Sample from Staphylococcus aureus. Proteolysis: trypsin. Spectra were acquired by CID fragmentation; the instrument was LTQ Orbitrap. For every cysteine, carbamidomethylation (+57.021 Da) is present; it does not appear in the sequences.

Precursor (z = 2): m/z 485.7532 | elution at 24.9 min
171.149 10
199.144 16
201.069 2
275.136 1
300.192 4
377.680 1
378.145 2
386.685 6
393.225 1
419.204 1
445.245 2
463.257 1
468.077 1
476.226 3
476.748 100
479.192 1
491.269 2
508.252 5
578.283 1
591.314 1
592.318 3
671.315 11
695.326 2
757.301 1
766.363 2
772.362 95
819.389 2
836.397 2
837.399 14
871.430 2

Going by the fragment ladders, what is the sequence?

The neutral mass calculated from the precursor m/z 485.7532 and charge 2+ is 969.492 Da.

y ladder as read from the C-terminus, with water plus a proton (19.018) as the base:
y? 393.225: +374.207 = residues not identified by this step
y? 508.252: +115.027 = D
y? 671.315: +163.063 = Y
y? 772.362: +101.047 = T
y? 871.430: +99.068 = V
What remains between the final y ion and the whole peptide (MH+)? 99.07 = V

b ladder, starting at 1.007 for a proton, read from the N-terminus:
b2 199.144: +198.137 = possibly V + V
b3 300.192: +101.048 = T
b4 463.257: +163.065 = Y
b5 578.283: +115.026 = D
Taking water and the last b ion from MH+ leaves 374.21 = residues not identified by this step

These steps get as far as VVTYD[gap 374.207], leaving the gaps open.

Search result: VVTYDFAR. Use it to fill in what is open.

FAR weighs 374.207, for the gap of 374.207.
Whole peptide: calculated 969.492 Da, measured 969.492.

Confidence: confident, 99%
Peaks accounted for: {"476.748": "prec-H2O^2", "772.362": "y6", "199.144": "b2", "671.315": "y5", "171.149": "a2", "386.685": "y6^2", "508.252": "y4", "300.192": "b3", "445.245": "b4-H2O", "871.430": "y7", "393.225": "y3", "578.283": "b5", "463.257": "b4", "377.680": "y6-H2O^2"}